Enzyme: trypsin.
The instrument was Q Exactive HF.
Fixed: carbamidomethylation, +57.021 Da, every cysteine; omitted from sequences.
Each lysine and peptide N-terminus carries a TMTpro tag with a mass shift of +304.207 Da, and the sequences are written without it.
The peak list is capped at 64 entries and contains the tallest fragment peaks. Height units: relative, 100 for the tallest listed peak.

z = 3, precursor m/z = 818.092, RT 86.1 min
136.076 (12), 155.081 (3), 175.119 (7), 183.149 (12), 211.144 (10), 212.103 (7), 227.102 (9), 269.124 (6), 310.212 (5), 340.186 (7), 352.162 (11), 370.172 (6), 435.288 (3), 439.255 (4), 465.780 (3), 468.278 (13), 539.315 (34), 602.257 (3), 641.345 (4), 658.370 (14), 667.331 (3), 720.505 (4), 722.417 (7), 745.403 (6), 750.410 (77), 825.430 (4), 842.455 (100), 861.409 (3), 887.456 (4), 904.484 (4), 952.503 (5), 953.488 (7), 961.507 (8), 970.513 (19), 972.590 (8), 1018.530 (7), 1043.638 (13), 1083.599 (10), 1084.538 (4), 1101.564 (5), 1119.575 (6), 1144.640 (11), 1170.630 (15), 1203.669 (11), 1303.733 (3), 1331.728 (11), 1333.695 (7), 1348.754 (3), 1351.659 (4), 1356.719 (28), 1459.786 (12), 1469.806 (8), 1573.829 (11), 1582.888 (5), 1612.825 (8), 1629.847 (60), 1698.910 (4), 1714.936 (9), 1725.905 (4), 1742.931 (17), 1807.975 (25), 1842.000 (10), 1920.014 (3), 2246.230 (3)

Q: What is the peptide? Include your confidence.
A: YAPNPGGGTYSLQPSPCLLR 0.99

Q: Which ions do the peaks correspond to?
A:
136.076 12 imm Y
155.081 3 internal PG
175.119 7 y1
183.149 12 ?
211.144 10 ?
212.103 7 internal PN
227.102 9 ?
269.124 6 internal NPG
310.212 5 ?
340.186 7 ?
352.162 11 ?
370.172 6 internal PGGGT
435.288 3 ?
439.255 4 ?
465.780 3 ?
468.278 13 b1
539.315 34 b2
602.257 3 ?
641.345 4 y5-NH3
658.370 14 y5
667.331 3 ?
720.505 4 ?
722.417 7 a4
745.403 6 y6
750.410 77 b4
825.430 4 y7-NH3
842.455 100 y7
861.409 3 ?
887.456 4 b6-NH3
904.484 4 b6
952.503 5 y8-H2O
953.488 7 y8-NH3
961.507 8 b7
970.513 19 y8
972.590 8 ?
1018.530 7 b8
1043.638 13 ?
1083.599 10 y9
1084.538 4 ?
1101.564 5 b9-H2O
1119.575 6 b9
1144.640 11 ?
1170.630 15 y10
1203.669 11 ?
1303.733 3 ?
1331.728 11 ?
1333.695 7 y11
1348.754 3 ?
1351.659 4 b11-H2O
1356.719 28 ?
1459.786 12 ?
1469.806 8 ?
1573.829 11 ?
1582.888 5 ?
1612.825 8 ?
1629.847 60 ?
1698.910 4 ?
1714.936 9 ?
1725.905 4 ?
1742.931 17 ?
1807.975 25 ?
1842.000 10 ?
1920.014 3 ?
2246.230 3 ?

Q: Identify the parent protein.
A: Rho GTPase-activating protein 39 (Arhgap39, A6HSD4), residues 416 to 435.

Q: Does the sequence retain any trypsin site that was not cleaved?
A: No, none.